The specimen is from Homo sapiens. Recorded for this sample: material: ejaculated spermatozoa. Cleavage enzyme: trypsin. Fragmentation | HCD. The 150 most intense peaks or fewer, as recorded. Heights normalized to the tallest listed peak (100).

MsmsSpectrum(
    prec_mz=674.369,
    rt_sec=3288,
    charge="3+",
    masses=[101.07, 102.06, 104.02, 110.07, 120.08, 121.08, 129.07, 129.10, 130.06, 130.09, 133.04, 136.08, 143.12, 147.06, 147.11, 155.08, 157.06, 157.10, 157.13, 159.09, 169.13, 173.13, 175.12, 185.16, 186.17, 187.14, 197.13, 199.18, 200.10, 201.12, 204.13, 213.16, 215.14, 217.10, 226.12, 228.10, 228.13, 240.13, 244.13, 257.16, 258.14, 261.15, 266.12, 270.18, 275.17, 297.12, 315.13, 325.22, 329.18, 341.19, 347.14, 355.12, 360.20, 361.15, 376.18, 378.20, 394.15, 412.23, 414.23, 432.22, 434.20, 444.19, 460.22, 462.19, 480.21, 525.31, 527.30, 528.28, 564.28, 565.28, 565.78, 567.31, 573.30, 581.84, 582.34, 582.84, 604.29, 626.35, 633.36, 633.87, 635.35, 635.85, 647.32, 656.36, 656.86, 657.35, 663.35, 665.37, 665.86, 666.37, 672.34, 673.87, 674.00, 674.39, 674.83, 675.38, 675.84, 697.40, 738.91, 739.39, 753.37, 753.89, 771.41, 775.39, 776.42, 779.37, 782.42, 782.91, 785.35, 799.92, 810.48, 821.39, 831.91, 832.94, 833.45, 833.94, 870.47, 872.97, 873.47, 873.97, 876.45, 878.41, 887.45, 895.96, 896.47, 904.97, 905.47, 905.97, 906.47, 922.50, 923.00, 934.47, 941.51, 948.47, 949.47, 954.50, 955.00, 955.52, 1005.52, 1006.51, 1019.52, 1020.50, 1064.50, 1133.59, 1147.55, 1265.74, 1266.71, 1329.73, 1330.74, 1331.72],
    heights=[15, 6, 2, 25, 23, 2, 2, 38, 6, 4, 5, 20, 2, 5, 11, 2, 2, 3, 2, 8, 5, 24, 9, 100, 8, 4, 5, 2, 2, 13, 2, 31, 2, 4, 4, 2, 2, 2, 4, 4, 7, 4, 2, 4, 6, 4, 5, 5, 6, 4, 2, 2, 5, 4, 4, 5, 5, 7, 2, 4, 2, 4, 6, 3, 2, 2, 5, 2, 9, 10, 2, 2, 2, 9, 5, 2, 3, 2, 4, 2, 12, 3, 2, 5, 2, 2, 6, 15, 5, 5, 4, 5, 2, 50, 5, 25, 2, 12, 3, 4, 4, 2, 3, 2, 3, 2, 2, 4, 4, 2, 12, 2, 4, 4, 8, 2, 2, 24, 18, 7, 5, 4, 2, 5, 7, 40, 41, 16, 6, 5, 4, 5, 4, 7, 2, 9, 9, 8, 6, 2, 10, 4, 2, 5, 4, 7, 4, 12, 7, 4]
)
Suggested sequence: IVGSTSFPVKAYVM[+15.9949]LHQK
Confidence: confident, 99%
Alternative assignments: nothing close
Formula: C93H149N23O25S | Calculated mass: 2020.0816 Da | Share of listed intensity explained: 55% | Cleavages seen: 16 of 17 | From protein: Zona pellucida-binding protein 1 (ZPBP, Q9BS86) | Stretches of unproven order: P8-V9
Annotation: 101.07 immonium Q, 110.07 immonium H, 120.08 immonium F, 121.08 immonium F isotope, 129.10 y1-18, 130.09 y1-17, 136.08 immonium Y, 147.11 y1, 157.10 VG internal, 169.13 PV-28 internal, 185.16 a2, 186.17 a2 isotope, 197.13 PV internal, 213.16 b2, 226.12 VGS-18 internal, 244.13 VGS internal, 257.16 y2-18, 258.14 y2-17, 266.12 HQ internal, 270.18 b3, 275.17 y2, 325.22 PVK internal, 360.20 VM[+15.9949]L internal, 412.23 y3, 525.31 y4, 567.31 y9^2+, 633.36 y11-64^2+, 665.37 y11^2+, 672.34 y5, 738.91 y12^2+, 771.41 y6, 782.42 y13^2+, 832.94 y14^2+, 870.47 b9-18, 872.97 y16-64^2+, 873.47 y16-64^2+ isotope, 873.97 y16-64^2+ 2nd isotope, 876.45 y15^2+, 895.96 y16-18^2+, 896.47 y16-17^2+, 904.97 y16^2+, 905.47 y16^2+ isotope, 905.97 y16^2+ 2nd isotope, 906.47 y16^2+ 3rd isotope, 934.47 y7, 954.50 y17^2+, 955.00 y17^2+ isotope, 1005.52 y8, 1133.59 y9, 1329.73 y11, 1331.72 b13-18